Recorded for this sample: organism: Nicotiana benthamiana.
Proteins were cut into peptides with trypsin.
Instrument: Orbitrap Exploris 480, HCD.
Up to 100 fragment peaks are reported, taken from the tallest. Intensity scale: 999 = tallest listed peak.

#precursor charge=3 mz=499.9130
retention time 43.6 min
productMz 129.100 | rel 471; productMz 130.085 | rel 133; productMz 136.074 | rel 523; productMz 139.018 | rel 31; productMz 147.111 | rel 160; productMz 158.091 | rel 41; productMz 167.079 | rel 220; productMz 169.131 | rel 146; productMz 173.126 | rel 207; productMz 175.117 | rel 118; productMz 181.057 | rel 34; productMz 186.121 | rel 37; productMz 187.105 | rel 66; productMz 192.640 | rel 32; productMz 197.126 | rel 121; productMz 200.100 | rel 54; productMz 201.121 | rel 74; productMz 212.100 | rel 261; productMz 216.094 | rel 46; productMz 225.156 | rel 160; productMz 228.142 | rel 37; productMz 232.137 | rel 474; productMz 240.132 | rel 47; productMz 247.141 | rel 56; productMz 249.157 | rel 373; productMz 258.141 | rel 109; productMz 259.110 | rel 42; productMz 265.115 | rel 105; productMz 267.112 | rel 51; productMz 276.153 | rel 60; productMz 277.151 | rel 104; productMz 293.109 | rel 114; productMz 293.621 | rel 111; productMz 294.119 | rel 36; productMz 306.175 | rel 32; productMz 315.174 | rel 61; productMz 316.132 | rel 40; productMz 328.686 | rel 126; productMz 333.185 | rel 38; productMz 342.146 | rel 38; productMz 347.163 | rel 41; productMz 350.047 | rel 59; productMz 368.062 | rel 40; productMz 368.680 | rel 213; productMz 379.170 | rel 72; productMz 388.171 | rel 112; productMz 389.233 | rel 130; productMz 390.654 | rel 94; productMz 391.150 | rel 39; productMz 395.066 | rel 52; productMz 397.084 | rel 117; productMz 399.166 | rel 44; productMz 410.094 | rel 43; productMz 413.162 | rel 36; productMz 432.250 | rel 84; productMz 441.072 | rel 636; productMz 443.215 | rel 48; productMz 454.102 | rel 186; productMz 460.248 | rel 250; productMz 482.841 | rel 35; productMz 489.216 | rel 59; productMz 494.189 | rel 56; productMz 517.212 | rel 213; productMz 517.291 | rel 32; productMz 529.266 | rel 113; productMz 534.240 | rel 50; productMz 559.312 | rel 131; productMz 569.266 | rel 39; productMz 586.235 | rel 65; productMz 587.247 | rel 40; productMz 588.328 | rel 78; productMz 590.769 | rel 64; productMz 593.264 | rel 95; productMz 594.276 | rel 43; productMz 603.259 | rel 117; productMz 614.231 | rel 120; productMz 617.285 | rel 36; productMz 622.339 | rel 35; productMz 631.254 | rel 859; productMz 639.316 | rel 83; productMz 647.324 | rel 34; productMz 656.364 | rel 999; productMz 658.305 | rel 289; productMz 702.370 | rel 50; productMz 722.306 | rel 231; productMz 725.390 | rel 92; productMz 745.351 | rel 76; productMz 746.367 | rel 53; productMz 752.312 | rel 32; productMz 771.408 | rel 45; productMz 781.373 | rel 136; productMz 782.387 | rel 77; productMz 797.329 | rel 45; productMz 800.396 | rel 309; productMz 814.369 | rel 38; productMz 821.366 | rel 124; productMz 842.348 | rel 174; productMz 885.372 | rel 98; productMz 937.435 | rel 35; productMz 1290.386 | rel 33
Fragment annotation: 175.117 (y1); 232.137 (y2); 347.163 (y3); 460.248 (y4); 559.312 (y5); 656.364 (y6); 328.686 (y6++); 228.142 (b2); 388.171 (b3); 517.212 (b4); 259.110 (b4++); 631.254 (b5); 316.132 (b5++); 842.348 (b7); 158.091 (y1-NH3); 443.215 (y4-NH3); 614.231 (b5-NH3); 413.162 (b7-NH3++); 489.216 (a4); 603.259 (a5)
Sequence: RAC(+57.02)ENPNPVIDGR
Confidence: almost certain
Formula: C60H100N22O21S; Monoisotopic mass: 1496.7154 Da; Error: +1.2 ppm; Matched intensity: 32%; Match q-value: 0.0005; Order not shown by the fragments: R1-A2, P6-N7